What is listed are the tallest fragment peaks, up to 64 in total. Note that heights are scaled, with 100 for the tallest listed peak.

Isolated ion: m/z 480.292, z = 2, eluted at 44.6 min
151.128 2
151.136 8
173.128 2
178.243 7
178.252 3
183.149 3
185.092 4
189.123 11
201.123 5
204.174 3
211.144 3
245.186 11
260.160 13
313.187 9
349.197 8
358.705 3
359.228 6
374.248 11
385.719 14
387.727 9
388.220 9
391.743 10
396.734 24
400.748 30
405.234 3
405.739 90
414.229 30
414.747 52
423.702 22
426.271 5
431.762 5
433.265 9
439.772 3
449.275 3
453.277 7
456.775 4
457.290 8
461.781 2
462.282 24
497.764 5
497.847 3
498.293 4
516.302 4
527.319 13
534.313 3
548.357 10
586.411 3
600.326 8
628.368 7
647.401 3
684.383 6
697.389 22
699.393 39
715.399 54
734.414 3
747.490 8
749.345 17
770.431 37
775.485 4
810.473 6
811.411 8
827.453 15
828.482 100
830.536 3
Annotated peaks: 828.482 (b8), 405.739 (b8-H2O++), 715.399 (b7), 414.747 (b8++), 697.389 (b7-H2O), 527.319 (b5), 245.186 (y2), 313.187 (b3), 433.265 (y4), 349.197 (b7-H2O++), 628.368 (b6), 810.473 (b8-H2O), 201.123 (int. SL), 426.271 (b4), 185.092 (b2), 516.302 (y5-H2O), 647.401 (y6), 534.313 (y5), 173.128 (int. SL-CO)
Candidate: SPKITTSLL (0.99)
Modifications: none | Molecular formula: C43H78N10O14 | Explained intensity: 47% | Bonds covered: 7 of 8 | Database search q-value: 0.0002 | Protein's organism: Homo sapiens
Likely co-fragmented peptide: RPAAGFVAGL (2+), giving 189.123 (y2), 260.160 (y3), 359.228 (y4), 600.326 (b6), 699.393 (b7), 770.431 (b8), 827.453 (b9)

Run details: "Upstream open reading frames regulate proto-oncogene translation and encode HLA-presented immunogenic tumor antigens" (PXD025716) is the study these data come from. Sampled organism(s): Homo sapiens. Experimental condition: material: CD34-enriched hematopoietic progenitor cells from mobilized blood; clinical group: benign (no hematological malignancy); extract: HLA class I peptides (W6/32 immunoaffinity); method: nano-LC-MS/MS, Orbitrap Fusion Lumos, CID, positive. There was no protease digestion in this experiment. Fragmentation method: CID.